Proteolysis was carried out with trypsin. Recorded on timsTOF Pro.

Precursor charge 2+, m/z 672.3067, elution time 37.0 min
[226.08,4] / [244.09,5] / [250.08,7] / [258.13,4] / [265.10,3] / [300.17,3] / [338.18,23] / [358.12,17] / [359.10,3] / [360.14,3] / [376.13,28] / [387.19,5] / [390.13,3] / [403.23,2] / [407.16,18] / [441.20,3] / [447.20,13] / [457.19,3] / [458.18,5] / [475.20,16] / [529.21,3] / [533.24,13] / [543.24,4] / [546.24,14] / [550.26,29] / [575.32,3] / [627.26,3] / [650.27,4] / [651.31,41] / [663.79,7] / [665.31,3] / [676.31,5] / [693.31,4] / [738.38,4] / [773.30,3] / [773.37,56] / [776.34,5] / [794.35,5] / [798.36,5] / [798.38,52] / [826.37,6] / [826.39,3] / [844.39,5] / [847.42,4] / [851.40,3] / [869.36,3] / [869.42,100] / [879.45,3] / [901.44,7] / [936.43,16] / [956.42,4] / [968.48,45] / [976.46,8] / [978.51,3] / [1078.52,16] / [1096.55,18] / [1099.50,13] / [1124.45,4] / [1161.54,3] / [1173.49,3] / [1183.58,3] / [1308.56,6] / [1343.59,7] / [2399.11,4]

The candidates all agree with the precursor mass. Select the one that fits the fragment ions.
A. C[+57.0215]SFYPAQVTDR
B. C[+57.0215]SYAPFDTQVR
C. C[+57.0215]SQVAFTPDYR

Candidate C: C[+57.0215]SQVAFTPDYR. Count of matched b and y ions: 2 for A, 2 for B and 13 for C.

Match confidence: 99%
Peaks accounted for: 338.18 -> y_2; 358.12 -> b_3-H2O; 359.10 -> b_3-NH3; 376.13 -> b_3; 447.20 -> a_4; 457.19 -> b_4-H2O; 475.20 -> b_4; 529.21 -> b_5-NH3; 533.24 -> y_4-NH3; 546.24 -> b_5; 550.26 -> y_4; 651.31 -> y_5; 663.79 -> prec-NH3²⁺; 665.31 -> a_6; 693.31 -> b_6; 776.34 -> b_7-H2O; 794.35 -> b_7; 798.38 -> y_6; 851.40 -> y_7-H2O; 869.42 -> y_7; 968.48 -> y_8; 1078.52 -> y_9-H2O; 1096.55 -> y_9; 1183.58 -> y_10